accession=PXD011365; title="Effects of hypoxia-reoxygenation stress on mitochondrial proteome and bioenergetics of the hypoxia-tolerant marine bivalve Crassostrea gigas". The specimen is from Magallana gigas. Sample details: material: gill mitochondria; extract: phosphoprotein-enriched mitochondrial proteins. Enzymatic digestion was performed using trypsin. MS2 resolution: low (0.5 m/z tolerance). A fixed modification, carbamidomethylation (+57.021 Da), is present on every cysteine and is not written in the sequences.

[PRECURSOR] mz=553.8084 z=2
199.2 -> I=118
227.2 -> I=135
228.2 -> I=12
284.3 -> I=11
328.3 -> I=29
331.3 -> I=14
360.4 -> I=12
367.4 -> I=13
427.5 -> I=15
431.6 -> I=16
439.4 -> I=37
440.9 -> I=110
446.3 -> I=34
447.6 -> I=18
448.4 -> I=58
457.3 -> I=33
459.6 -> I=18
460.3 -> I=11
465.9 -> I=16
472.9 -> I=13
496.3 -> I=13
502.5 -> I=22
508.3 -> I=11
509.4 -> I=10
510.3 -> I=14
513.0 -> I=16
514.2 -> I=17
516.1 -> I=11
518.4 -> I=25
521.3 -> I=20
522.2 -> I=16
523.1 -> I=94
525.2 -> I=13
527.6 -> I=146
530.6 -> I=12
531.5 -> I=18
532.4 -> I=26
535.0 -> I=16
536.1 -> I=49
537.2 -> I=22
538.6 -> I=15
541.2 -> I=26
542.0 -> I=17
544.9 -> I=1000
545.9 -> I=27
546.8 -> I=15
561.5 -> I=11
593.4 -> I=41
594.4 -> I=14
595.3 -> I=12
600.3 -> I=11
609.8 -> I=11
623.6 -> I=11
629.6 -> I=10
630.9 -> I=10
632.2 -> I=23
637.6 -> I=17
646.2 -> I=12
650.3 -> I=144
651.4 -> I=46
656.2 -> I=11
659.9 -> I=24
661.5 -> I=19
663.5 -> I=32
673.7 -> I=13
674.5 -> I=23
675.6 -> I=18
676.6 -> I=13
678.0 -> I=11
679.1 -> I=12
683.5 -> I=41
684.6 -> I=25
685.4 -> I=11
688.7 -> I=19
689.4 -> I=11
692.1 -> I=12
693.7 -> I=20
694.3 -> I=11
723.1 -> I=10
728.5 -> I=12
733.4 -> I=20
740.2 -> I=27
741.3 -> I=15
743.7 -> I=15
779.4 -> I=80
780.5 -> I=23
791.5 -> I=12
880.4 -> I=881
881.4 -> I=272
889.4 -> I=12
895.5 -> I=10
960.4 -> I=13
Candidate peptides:
1. LITEGFDLAK (prob. 0.99)
Calculated monoisotopic mass: 1105.6019 Da; Matched intensity: 67%; Bonds covered: 5 of 9; Residues the ladder does not order: D7-K10
Ions assigned:
a2: 199.2
b2: 227.2
b3: 328.3
b4-H2O: 439.4
y8++: 440.9
y4: 446.3
b4: 457.3
prec-H2O++: 544.9
y5: 593.4
y5 isotope: 594.4
y6: 650.3
y6 isotope: 651.4
y7: 779.4
y7 isotope: 780.5
y8: 880.4
y8 isotope: 881.4